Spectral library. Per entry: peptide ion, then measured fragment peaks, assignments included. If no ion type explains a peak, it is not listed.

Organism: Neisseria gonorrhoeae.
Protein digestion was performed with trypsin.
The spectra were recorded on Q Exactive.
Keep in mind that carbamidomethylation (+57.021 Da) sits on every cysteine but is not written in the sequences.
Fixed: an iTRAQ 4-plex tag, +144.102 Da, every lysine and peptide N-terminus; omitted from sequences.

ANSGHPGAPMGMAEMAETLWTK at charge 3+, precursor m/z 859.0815
110.07 = 10 immonium H
145.11 = 15 cleaved tag
155.08 = 8 internal PG
159.09 = 6 immonium W
201.09 = 7 internal AE
226.12 = 11 internal PGA
286.12 = 15 internal PMG
291.21 = 51 y1
332.13 = 6 internal MAE
392.26 = 58 y2
417.16 = 5 internal PMGM
417.22 = 6 b3
456.23 = 13 b4-H2O
474.24 = 38 b4
488.20 = 5 internal PMGMA
511.23 = 5 internal PGAPMG
578.34 = 60 y3
583.31 = 67 a5
611.30 = 96 b5
617.24 = 9 internal PMGMAE
691.43 = 25 y4
765.38 = 55 b7
792.47 = 26 y5
808.42 = 29 a8
836.41 = 100 b8
903.51 = 5 y6-H2O
921.52 = 21 y6
933.91 = 5 b18-H2O++
992.55 = 30 y7
1121.53 = 65 b11
1123.59 = 18 y8
1252.57 = 38 b12
1252.63 = 20 y9
1323.60 = 42 b13
1323.67 = 21 y10
1452.66 = 92 b14
1511.73 = 5 y12
1583.68 = 19 b15
1654.72 = 10 b16
1783.77 = 8 b17
Estimated confidence: near certain, 99%

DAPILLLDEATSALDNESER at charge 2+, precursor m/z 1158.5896
175.12 = 14 y1
183.15 = 8 internal PI-CO
211.14 = 8 internal PI
260.14 = 23 b1
303.18 = 9 a2
304.16 = 2 y2
324.23 = 10 internal PIL
331.17 = 33 b2
391.19 = 13 y3
428.23 = 34 b3
513.32 = 32 a4
520.23 = 2 y4
541.31 = 98 b4
626.40 = 19 a5
634.28 = 68 y5
654.39 = 93 b5
749.30 = 12 y6
767.48 = 39 b6
862.39 = 9 y7
880.56 = 4 b7
933.43 = 12 y8
995.59 = 11 b8
1020.46 = 18 y9
1121.50 = 16 y10
1192.54 = 25 y11
1303.58 = 8 y12-H2O
1321.59 = 29 y12
1418.60 = 3 y13-H2O
1436.61 = 35 y13
1549.70 = 100 y14
1662.79 = 87 y15
1775.87 = 13 y16
2316.17 = 53 parent
Estimated confidence: near certain, 99%

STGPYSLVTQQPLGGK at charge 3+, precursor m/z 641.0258
145.11 = 6 cleaved tag
173.13 = 2 internal SL-CO
183.11 = 2 internal SL-H2O
183.15 = 6 internal PL-CO
201.12 = 3 internal SL
211.14 = 2 internal PL
212.10 = 2 internal TQ-H2O
230.11 = 11 internal TQ
232.14 = 3 b1
257.12 = 3 internal QQ
291.21 = 10 y1
333.19 = 4 b2
348.24 = 14 y2
358.17 = 3 internal TQQ
372.20 = 1 b3-H2O
390.21 = 18 b3
405.26 = 50 y3
487.27 = 3 b4
518.34 = 25 y4
615.39 = 100 y5
622.33 = 14 a5
650.33 = 22 b5
709.36 = 9 a6
719.35 = 74 b6-H2O
726.43 = 21 y6-NH3
737.36 = 48 b6
822.45 = 6 a7
832.43 = 37 b7-H2O
850.44 = 28 b7
854.48 = 4 y7-NH3
921.52 = 2 a8
949.51 = 16 b8
972.56 = 5 y8
1032.54 = 4 b9-H2O
1050.56 = 6 b9
Estimated confidence: near certain, 99%